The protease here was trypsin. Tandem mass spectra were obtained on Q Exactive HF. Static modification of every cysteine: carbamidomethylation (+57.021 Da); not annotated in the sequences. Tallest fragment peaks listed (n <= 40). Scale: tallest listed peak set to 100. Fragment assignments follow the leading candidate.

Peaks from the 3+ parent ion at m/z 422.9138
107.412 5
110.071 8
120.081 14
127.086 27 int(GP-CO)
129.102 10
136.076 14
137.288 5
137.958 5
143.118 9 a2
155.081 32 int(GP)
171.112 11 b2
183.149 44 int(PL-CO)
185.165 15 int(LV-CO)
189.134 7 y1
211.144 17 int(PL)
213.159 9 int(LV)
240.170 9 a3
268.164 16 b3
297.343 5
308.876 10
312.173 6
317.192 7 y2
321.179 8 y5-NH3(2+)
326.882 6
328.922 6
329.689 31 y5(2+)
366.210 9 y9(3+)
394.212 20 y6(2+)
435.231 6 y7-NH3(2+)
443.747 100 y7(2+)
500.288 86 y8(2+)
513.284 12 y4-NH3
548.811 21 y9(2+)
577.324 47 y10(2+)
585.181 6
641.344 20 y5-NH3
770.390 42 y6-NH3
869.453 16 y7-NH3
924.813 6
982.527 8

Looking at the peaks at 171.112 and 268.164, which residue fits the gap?
The difference is 97.052, which corresponds to proline (P), residue mass 97.053.

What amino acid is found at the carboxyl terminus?
Arginine (R)

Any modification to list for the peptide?
Yes - methylation on R11.

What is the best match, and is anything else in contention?
#1 LGPLVEQGRQR(me) - 0.85
#2 another sequence or form - 0.15